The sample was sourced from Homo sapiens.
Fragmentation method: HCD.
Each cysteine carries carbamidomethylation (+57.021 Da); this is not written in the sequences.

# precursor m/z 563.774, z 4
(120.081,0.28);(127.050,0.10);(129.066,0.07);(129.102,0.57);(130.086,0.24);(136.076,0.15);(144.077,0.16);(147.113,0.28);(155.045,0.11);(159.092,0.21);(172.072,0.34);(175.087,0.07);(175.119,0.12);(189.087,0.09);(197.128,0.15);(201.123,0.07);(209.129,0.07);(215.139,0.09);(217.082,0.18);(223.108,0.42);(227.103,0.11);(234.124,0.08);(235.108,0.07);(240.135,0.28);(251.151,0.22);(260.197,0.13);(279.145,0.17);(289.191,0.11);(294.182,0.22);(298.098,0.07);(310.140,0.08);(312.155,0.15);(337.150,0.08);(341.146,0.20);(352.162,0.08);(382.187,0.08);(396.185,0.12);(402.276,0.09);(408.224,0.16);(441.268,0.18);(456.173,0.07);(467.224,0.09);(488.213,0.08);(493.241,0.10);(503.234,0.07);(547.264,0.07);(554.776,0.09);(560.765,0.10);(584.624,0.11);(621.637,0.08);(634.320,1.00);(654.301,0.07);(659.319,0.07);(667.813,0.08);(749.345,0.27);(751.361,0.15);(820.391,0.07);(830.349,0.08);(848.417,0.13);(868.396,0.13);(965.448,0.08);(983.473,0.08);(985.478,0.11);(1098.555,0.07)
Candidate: (carb)-QLSELHCDKLHVDPENFK
Confidence in the match: high
Elemental formula: C97H150N28O32S
Order not fixed by the main ion series: L2-E4, L5-K9, P14-E15
Interpreted peaks: 147.113: y1, 294.182: y2, 408.224: y3, 634.320: y5, 749.345: y6, 848.417: y7, 985.478: y8, 493.241: y8^2, 1098.555: y9, 584.624: y14^3, 172.072: b1, 129.102: y1-H2O, 130.086: y1-NH3, 144.077: a1, 751.361: precursor^3, 312.155: int VDP, 341.146: int PEN, 352.162: int HVD, 456.173: int DPEN, 467.224: int SELH, 488.213: int PENF, 120.081: F immonium